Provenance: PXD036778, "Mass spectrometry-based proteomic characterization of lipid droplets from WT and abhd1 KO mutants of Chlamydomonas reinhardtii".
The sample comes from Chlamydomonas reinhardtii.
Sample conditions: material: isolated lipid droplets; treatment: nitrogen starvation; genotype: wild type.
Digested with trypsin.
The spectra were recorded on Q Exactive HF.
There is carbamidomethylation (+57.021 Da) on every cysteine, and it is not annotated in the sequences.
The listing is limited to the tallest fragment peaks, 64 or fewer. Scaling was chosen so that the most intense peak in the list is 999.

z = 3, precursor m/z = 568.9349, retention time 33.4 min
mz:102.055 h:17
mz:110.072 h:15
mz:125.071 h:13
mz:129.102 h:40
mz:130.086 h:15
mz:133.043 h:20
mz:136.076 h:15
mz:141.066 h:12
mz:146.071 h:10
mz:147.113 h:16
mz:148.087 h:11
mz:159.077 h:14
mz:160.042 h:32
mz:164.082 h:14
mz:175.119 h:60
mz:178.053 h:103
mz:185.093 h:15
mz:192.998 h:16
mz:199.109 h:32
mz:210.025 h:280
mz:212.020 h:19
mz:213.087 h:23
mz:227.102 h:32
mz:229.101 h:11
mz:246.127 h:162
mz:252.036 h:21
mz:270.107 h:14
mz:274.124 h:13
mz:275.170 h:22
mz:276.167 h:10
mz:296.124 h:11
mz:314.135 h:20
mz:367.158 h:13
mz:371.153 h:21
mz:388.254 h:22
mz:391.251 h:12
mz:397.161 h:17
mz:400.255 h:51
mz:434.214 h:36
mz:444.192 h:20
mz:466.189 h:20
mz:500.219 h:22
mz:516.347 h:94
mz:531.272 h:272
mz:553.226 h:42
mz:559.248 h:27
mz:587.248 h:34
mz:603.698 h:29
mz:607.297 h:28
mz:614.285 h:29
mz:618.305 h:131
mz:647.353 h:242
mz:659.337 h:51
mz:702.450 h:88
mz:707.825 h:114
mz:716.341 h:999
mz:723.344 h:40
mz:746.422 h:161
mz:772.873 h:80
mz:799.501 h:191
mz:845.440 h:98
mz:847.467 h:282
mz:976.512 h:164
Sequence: CLSNNRDNLSPVCR (prob. 0.99)
Mods: only the fixed ones | Elemental formula: C66H113N25O24S2 | Calculated mass: 1703.7832 Da | Precursor mass error: -0.2 ppm | Matched intensity: 46% | Bond coverage: 7 of 13 | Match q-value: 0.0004
Fragment ions: 175.119 -> y1, 434.214 -> y3, 531.272 -> y4, 618.305 -> y5, 845.440 -> y7, 716.341 -> y12(2+), 772.873 -> y13(2+), 274.124 -> b2, 607.297 -> y10-NH3(2+), 707.825 -> y12-NH3(2+), 133.043 -> a1, 246.127 -> a2, 185.093 -> int(SP), 444.192 -> int(SPVC), 500.219 -> int(NNRD)